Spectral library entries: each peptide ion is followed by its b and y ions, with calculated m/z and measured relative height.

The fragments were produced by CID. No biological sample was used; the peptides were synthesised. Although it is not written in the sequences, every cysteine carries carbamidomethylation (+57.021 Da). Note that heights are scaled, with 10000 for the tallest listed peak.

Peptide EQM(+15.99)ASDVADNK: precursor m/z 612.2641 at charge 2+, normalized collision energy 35
* 258.108;500 = b2
* 261.156;3000 = y2
* 374.677;200 = y7^2
* 376.183;5801 = y3
* 405.144;200 = b3
* 447.220;10000 = y4
* 476.181;400 = b4
* 483.713;3701 = y9^2
* 546.288;3701 = y5
* 547.743;1000 = y10^2
* 563.213;500 = b5
* 661.315;7100 = y6
* 678.240;500 = b6
* 748.347;9302 = y7
* 777.308;600 = b7
* 819.384;5601 = y8
* 848.345;500 = b8
* 963.372;800 = b9
* 966.420;2400 = y9
* 1077.415;300 = b10

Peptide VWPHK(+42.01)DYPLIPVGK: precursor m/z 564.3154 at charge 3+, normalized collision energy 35
* 286.155;2000 = b2
* 362.242;3401 = y7^2
* 400.255;1200 = y4
* 403.203;200 = b6^2
* 443.773;400 = y8^2
* 484.735;3201 = b7^2
* 513.340;900 = y5
* 520.267;200 = b4
* 533.261;800 = b8^2
* 586.340;100 = y10^2
* 589.803;600 = b9^2
* 626.424;800 = y6
* 646.345;800 = b10^2
* 654.869;200 = y11^2
* 694.872;600 = b11^2
* 703.396;10000 = y12^2
* 723.476;3501 = y7
* 796.435;300 = y13^2
* 805.399;300 = b6
* 886.540;200 = y8
* 968.462;1899 = b7

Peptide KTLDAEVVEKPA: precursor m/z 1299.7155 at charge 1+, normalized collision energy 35
* 458.261;698 = b4
* 529.298;930 = b5
* 642.382;465 = y6
* 658.341;1628 = b6
* 757.409;4883 = b7
* 842.462;930 = y8
* 856.477;6743 = b8
* 957.489;465 = y9
* 985.520;7676 = b9
* 1113.615;10000 = b10

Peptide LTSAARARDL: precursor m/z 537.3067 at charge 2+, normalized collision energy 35
* 215.139;110 = b2
* 302.171;3406 = b3
* 315.688;439 = y5^2
* 351.206;1208 = y6^2
* 373.208;1758 = b4
* 386.725;3076 = y7^2
* 414.246;769 = b8^2
* 444.245;879 = b5
* 471.759;6265 = b9^2
* 474.267;220 = y4
* 480.765;10000 = y9^2
* 630.368;4834 = y5
* 701.405;6924 = y6
* 772.442;2637 = y7

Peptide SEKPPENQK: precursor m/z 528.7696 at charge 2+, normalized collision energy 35
* 217.082;200 = b2
* 345.177;400 = b3
* 356.685;300 = y6^2
* 389.214;300 = y3
* 420.732;3501 = y7^2
* 442.230;200 = b4
* 485.254;200 = y8^2
* 518.257;200 = y4
* 615.310;600 = y5
* 668.325;300 = b6
* 712.362;10000 = y6
* 782.368;100 = b7
* 840.457;400 = y7
* 910.427;200 = b8

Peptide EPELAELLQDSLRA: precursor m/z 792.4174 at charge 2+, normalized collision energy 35
* 246.156;732 = y2
* 356.145;122 = b3
* 359.240;732 = y3
* 401.725;122 = y7^2
* 446.272;2561 = y4
* 458.267;244 = y8^2
* 469.229;366 = b4
* 522.788;6343 = y9^2
* 540.266;854 = b5
* 558.306;122 = y10^2
* 561.299;5488 = y5
* 614.848;610 = y11^2
* 669.309;1586 = b6
* 679.370;2195 = y12^2
* 689.358;10000 = y6
* 727.896;6831 = y13^2
* 747.894;6465 = b13^2
* 782.393;2073 = b7
* 802.442;7925 = y7
* 895.477;2195 = b8
* 915.526;7681 = y8
* 1023.536;1342 = b9
* 1044.568;8413 = y9
* 1115.605;4023 = y10
* 1138.563;732 = b10
* 1225.595;610 = b11
* 1228.690;732 = y11
* 1338.679;488 = b12
* 1357.732;244 = y12

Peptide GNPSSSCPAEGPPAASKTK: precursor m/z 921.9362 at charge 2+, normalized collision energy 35
* 376.255;200 = y3
* 463.287;400 = y4
* 530.221;100 = b6
* 534.325;400 = y5
* 577.314;200 = y12^2
* 657.330;300 = y13^2
* 690.251;700 = b7
* 700.846;300 = y14^2
* 702.414;400 = y7
* 744.362;600 = y15^2
* 787.304;100 = b8
* 798.360;100 = b17^2
* 799.467;1801 = y8
* 836.404;10000 = y17^2
* 848.883;200 = b18^2
* 856.489;4600 = y9
* 858.341;600 = b9
* 893.425;200 = y18^2
* 985.531;900 = y10
* 987.384;800 = b10
* 1044.405;400 = b11
* 1056.568;300 = y11
* 1153.621;6201 = y12
* 1309.548;300 = b14
* 1313.652;1000 = y13
* 1380.585;300 = b15
* 1400.684;800 = y14
* 1467.617;100 = b16
* 1487.716;500 = y15
* 1574.748;200 = y16
* 1595.712;200 = b17

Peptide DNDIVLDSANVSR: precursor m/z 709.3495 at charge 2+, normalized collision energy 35
* 230.077;492 = b2
* 262.151;1476 = y2
* 317.169;328 = y6^2
* 345.104;2622 = b3
* 361.219;492 = y3
* 374.683;164 = y7^2
* 431.225;5410 = y8^2
* 458.188;3442 = b4
* 475.262;2458 = y4
* 537.301;492 = y10^2
* 546.299;1803 = y5
* 557.257;3770 = b5
* 594.815;1968 = y11^2
* 633.331;2788 = y6
* 651.836;5083 = y12^2
* 670.341;3936 = b6
* 748.358;6230 = y7
* 785.368;1147 = b7
* 861.442;10000 = y8
* 872.400;984 = b8
* 943.437;1639 = b9
* 960.511;9180 = y9
* 1057.480;656 = b10
* 1073.595;656 = y10
* 1156.548;2131 = b11
* 1188.622;656 = y11
* 1243.580;656 = b12